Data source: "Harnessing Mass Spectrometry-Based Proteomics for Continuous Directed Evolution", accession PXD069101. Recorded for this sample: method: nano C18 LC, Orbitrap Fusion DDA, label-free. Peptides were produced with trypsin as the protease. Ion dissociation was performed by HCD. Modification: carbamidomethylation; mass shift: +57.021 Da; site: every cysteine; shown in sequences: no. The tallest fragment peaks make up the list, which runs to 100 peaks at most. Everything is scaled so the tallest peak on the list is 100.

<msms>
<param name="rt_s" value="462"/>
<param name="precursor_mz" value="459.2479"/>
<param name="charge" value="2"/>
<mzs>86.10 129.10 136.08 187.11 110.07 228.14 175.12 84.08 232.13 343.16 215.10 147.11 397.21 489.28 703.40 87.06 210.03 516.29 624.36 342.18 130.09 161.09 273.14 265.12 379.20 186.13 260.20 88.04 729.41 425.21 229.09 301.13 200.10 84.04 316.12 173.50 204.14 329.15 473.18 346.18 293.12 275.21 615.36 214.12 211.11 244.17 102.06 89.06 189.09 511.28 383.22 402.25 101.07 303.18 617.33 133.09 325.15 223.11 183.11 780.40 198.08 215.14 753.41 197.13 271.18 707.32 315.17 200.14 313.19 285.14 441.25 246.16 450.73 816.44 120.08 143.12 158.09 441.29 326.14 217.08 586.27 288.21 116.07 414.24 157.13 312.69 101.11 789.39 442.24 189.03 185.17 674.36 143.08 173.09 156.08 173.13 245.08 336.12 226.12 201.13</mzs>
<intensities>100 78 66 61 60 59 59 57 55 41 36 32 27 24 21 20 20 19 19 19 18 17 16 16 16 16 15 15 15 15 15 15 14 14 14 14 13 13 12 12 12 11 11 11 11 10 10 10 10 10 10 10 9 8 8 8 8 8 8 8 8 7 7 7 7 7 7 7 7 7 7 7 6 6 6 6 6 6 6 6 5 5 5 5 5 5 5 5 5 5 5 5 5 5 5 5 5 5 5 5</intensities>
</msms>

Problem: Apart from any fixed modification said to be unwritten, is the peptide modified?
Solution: Nope.

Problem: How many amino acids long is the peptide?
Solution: 8 residues in total.

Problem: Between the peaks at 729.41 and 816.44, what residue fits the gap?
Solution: With a residue mass of 87.03, serine (S) matches the gap of 87.03.

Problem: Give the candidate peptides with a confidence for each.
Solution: TSNVNNLR, 0.99

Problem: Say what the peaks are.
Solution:
175.12: y1
288.21: y2
402.25: y3
516.29: y4
615.36: y5
729.41: y6
816.44: y7
189.09: b2
158.09: y1-NH3
271.18: y2-NH3
161.09: a2
450.73: parent-NH3(2+)
86.10: immonium L/I
87.06: immonium N

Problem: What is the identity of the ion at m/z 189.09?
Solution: The ion b2 gives the peak at m/z 189.09; it corresponds to the first 2 residues (TS), charge 1+.

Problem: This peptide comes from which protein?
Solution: Glycogen phosphorylase (GPH1, P06738), residues 294 to 301.

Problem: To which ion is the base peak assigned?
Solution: At m/z 86.10 the ion is immonium L/I, which denotes the immonium ion of leucine or isoleucine.

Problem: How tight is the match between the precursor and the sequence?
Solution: Compared with the calculated m/z (459.2436), the error amounts to +9.4 ppm.